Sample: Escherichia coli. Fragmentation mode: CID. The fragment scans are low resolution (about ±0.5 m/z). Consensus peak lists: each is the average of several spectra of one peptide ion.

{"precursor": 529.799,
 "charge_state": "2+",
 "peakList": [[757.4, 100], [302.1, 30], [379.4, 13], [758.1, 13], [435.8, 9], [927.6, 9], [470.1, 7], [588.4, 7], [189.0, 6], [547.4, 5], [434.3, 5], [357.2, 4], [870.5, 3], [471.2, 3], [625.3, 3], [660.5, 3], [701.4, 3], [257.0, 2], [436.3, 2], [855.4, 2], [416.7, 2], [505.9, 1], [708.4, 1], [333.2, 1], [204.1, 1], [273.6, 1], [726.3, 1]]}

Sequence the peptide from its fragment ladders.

The precursor at m/z 529.799, charge 2+, has a neutral mass of 1057.583 Da.

From a start of water plus a proton (19.018), the y ions read from the C-terminal end:
y2 204.1: +185.1 = a gap that could be A + N, or G + K/Q
y3 333.2: +129.1 = E
y4 434.3: +101.1 = T
y5 547.4: +113.1 = L/I
y6 660.5: +113.1 = L/I
y7 757.4: +96.9 = P
y8 870.5: +113.1 = L/I
y9 927.6: +57.1 = G
Subtracting the last y ion from MH+: 131.0 = M

b ladder, read from the N-terminal end, beginning with a proton (1.007):
b2 189.0: +188.0 = a gap that could be G + M, or S + T
b3 302.1: +113.1 = L/I
b ion 625.3: +323.2 = a gap that could be H + W
b ion 726.3: +101.0 = T
b ion 855.4: +129.1 = E
MH+ - H2O - last b ion: 185.2 = a gap that could be A + N, or G + K/Q

That gives MGLPLLTE(185.1 Da); these steps do not settle the rest. L = Leu or Ile.

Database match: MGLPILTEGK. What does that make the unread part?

185.1: GK, 185.116 by calculation
The whole peptide comes to 1057.584 Da, against 1057.583 measured.

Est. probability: 0.99
Fragment matches: 189.0 is b2, 204.1 is y2, 302.1 is b3, 333.2 is y3, 379.4 is y7 2+, 434.3 is y4, 435.8 is y8 2+, 547.4 is y5, 625.3 is b6, 660.5 is y6, 708.4 is b7-H2O, 726.3 is b7, 757.4 is y7, 855.4 is b8, 870.5 is y8, 927.6 is y9